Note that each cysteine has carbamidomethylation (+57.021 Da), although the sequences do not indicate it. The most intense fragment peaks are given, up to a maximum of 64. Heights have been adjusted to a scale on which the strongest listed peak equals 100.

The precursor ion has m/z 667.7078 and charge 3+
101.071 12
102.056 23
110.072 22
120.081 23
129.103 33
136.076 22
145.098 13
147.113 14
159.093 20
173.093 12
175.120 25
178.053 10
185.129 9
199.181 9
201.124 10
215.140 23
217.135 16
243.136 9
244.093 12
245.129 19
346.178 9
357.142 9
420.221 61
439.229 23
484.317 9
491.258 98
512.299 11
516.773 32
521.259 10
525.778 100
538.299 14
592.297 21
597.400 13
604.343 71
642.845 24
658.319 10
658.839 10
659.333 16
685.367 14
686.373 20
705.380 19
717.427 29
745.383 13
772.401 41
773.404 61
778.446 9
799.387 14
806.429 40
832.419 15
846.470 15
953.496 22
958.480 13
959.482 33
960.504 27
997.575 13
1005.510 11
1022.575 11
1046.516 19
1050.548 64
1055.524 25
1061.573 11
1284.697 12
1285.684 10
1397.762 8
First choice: KIELLNQTTNELIAGTSR (secure)
Precursor error: +5.7 ppm
Explained intensity: 33%
Backbone bonds with an ion: 10 of 17
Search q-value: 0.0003
Fragment annotation:
101.071 12 imm. Q
102.056 23 imm. E
110.072 22 ?
120.081 23 ?
129.103 33 ?
136.076 22 ?
145.098 13 ?
147.113 14 ?
159.093 20 ?
173.093 12 ?
175.120 25 y(1)
178.053 10 ?
185.129 9 ?
199.181 9 ?
201.124 10 ?
215.140 23 ?
217.135 16 ?
243.136 9 ?
244.093 12 ?
245.129 19 y(2)-NH3
346.178 9 y(3)-NH3
357.142 9 ?
420.221 61 y(4)
439.229 23 ?
484.317 9 b(4)
491.258 98 y(5)
512.299 11 b(9)-H2O^2+
516.773 32 ?
521.259 10 ?
525.778 100 ?
538.299 14 ?
592.297 21 ?
597.400 13 b(5)
604.343 71 y(6)
642.845 24 b(11)^2+
658.319 10 ?
658.839 10 ?
659.333 16 ?
685.367 14 ?
686.373 20 ?
705.380 19 ?
717.427 29 y(7)
745.383 13 ?
772.401 41 ?
773.404 61 ?
778.446 9 ?
799.387 14 ?
806.429 40 ?
832.419 15 ?
846.470 15 y(8)
953.496 22 ?
958.480 13 ?
959.482 33 ?
960.504 27 y(9)
997.575 13 ?
1005.510 11 ?
1022.575 11 ?
1046.516 19 ?
1050.548 64 ?
1055.524 25 ?
1061.573 11 y(10)
1284.697 12 b(11)
1285.684 10 ?
1397.762 8 b(12)
Probable co-eluting peptide: EGTSWSFVTYR (2+), giving y(3) = 439.229, y(4) = 538.299, y(5) = 685.367, y(6) = 772.401, y(7) = 958.480

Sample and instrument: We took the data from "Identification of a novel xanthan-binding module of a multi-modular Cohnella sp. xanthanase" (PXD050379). The material is from Cohnella sp. A xanthan-degrading Cohnella sp. isolate from spoiled food thickener was grown on LB, glucose mineral medium or xanthan mineral medium. Culture supernatant secretomes (three biological replicates per medium) were compared by label-free proteomics to find xanthan-induced enzymes, leading to the xanthanase CspXan9 and its novel CBM66 xanthan-binding module. Conditions of this sample: strain: 56 VKM B-36720; genome: JAZDQE000000000; material: culture supernatant (secretome); extract: in-gel tryptic digest. enzyme=trypsin. Measured on Q Exactive HF (HCD).